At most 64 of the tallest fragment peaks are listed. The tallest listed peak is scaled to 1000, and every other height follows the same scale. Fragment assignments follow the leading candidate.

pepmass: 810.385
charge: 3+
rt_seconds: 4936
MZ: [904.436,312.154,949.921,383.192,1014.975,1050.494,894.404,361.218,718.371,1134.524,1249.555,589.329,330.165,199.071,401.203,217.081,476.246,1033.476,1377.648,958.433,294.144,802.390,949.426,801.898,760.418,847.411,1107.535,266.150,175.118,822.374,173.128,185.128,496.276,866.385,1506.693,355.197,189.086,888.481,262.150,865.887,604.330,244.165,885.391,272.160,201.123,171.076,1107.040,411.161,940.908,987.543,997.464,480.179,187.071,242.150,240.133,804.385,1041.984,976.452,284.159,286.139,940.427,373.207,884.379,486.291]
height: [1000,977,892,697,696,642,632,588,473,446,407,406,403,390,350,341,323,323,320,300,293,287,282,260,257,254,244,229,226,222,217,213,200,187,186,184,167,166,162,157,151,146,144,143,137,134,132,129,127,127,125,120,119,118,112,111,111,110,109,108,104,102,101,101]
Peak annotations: 175.118 y1, 262.150 y2, 361.218 y3, 476.246 y4, 589.329 y5, 718.371 y6, 847.411 y7, 904.436 y8, 1033.476 y9, 1134.524 y10, 1249.555 y11, 1377.648 y12, 1506.693 y13, 822.374 y14++, 865.887 y15++, 894.404 y16++, 958.433 y17++, 1014.975 y18++, 1050.494 y19++, 1107.040 y20++, 217.081 b2, 330.165 b3, 401.203 b4, 885.391 y16-H2O++, 949.426 y17-H2O++, 949.921 y17-NH3++, 1041.984 y19-NH3++, 199.071 b2-H2O, 312.154 b3-H2O, 383.192 b4-H2O, 496.276 b5-H2O, 189.086 a2, 373.207 a4, 804.385 precursor-H2O+++, 173.128 SL-CO internal, 185.128 LA internal, 187.071 EG internal, 201.123 SL internal, 242.150 LQ internal, 272.160 SLA internal, 411.161 GSHE internal, 866.385 y15++ isotope, 1107.535 y20++ isotope
Peptide: ESLALQGSHEKDTEGEELDVSR (99%)
PTMs: none
Elemental formula: C99H161N29O42
Backbone bonds with an ion: 20 of 21
Stretches of unproven order: E1-S2

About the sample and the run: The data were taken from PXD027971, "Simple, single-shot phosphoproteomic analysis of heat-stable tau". Species in the dataset: Macaca mulatta and Rattus norvegicus. Recorded for this sample: material: dorsolateral prefrontal cortex; time: 25.3 years of age; age group: aged; extract: heat-stable fraction, total lysate (unenriched). Peptides were produced with trypsin as the protease. The measurements were made on Q Exactive.